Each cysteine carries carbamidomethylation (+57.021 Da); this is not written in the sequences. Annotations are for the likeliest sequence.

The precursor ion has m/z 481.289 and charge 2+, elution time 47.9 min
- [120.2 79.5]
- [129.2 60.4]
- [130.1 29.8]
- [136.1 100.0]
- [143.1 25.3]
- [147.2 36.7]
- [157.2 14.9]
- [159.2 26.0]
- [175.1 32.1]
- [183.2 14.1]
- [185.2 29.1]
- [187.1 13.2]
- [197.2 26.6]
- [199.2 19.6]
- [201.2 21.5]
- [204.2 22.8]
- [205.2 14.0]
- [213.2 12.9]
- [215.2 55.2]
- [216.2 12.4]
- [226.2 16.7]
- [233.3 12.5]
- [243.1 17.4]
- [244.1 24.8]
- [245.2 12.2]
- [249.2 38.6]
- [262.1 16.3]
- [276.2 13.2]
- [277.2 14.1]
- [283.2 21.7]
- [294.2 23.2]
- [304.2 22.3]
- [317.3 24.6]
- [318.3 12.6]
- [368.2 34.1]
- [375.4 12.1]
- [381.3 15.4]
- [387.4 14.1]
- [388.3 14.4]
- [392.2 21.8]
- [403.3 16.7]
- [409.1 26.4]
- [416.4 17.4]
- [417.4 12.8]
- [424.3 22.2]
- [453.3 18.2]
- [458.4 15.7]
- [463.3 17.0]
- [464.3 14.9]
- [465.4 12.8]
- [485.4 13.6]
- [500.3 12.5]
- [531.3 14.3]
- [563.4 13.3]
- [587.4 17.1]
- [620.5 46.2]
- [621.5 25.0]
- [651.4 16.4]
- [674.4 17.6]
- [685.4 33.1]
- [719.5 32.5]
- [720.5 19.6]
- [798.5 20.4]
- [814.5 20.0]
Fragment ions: y1 +K = 147.2, y2 +G = 204.2, y3 +I = 317.3, y4 +V = 416.4, y5 +F = 563.4, y6 +G = 620.5, y7 +V = 719.5, b2 +EI = 243.1, y1-18 = 129.2, y2-17 = 187.1, b4-18 = 381.3, a2 = 215.2, immonium F = 120.2, y6 M+1 = 621.5, y7 M+1 = 720.5
Proposed peptides: {"EIVGFVIGK": 0.99}
PTMs: none | Share of listed intensity explained: 32% | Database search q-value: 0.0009 | Protein: K Homology domain-containing protein (A0A913WQ66) | Position in protein: 308-316 | Species: Exaiptasia diaphana | Precursor neutral mass: 960.563 Da | Stretches of unproven order: E1-I2

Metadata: Sample organism: Exaiptasia diaphana. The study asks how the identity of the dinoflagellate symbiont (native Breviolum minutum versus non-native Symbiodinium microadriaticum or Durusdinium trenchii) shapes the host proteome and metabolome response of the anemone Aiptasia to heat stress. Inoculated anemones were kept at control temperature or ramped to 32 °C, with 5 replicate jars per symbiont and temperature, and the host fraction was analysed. Sample details: material: host tissue fraction (symbionts removed). Enzyme: trypsin. Recorded with HCD fragmentation (instrument: Orbitrap Fusion Lumos). Fragments were measured at unit resolution, so match them within 0.5 m/z.